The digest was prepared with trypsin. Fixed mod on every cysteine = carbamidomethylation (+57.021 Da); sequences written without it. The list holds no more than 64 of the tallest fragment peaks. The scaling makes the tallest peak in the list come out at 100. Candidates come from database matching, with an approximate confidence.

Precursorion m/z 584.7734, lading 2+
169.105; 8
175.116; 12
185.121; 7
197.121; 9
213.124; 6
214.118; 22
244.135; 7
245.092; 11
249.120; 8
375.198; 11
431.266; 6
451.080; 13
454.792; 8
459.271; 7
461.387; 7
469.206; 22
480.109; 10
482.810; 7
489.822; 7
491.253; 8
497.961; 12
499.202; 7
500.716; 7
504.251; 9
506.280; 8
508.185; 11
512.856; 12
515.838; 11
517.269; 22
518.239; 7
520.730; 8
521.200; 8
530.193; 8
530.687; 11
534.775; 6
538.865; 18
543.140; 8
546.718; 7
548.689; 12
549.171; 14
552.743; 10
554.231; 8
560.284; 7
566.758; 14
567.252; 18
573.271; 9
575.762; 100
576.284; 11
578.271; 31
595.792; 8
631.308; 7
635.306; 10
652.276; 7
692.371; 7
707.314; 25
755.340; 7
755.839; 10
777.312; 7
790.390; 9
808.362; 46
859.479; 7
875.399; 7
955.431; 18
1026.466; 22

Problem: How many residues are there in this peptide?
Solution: The peptide is 11 residues long.

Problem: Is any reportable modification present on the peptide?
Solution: None.

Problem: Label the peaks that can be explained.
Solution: y7 at 808.362, y5 at 578.271, y6 at 707.314, y9 at 1026.466, b3 at 214.118, y8 at 955.431, y1 at 175.116, b6-H2O at 573.271

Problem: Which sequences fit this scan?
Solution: AAAFTESGVCR
Assignment confidence: 99%

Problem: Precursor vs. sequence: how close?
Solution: m/z (calc) = 584.7744; error = -1.7 ppm.